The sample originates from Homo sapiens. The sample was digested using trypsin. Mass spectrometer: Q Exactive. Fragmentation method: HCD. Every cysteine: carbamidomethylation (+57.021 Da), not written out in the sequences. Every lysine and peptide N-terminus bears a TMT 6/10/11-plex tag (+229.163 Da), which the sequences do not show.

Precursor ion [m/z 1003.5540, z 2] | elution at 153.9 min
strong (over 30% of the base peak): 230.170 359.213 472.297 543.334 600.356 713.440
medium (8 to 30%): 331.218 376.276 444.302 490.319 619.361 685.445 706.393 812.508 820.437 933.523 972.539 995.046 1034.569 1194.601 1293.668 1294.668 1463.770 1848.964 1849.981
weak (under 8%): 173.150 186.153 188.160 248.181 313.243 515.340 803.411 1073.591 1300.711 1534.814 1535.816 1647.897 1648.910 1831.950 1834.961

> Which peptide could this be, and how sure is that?
ELAGIVCTLNSENK
Confidence in the match: almost certain
Competing matches: none in contention

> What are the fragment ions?
cleaved tag = 230.170, b1 = 359.213, b4 = 600.356, b2 = 472.297, b5 = 713.440, b3 = 543.334, y2 = 490.319, a1 = 331.218, b6 = 812.508, y1 = 376.276, a5 = 685.445, y4 = 706.393, y5 = 820.437, a2 = 444.302, y8 = 1194.601, y9 13C = 1294.668, y9 = 1293.668, y7 = 1034.569, y3 = 619.361, precursor-NH3^2 = 995.046, y6 = 933.523, y11 = 1463.770, b7 = 972.539, b8 = 1073.591, y12 13C = 1535.816, b10 = 1300.711, a3 = 515.340, y12 = 1534.814, y5-NH3 = 803.411, y13 13C = 1648.910, y13 = 1647.897

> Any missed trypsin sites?
No missed cleavages.

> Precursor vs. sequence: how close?
We calculate m/z 1003.5533, so the error is +0.7 ppm.

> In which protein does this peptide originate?
THUMP domain-containing protein 1 (THUMPD1, Q9NXG2), residues 216 to 229.

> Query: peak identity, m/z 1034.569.
m/z 1034.569, ion y7, the last 7 residues (TLNSENK), charge 1+.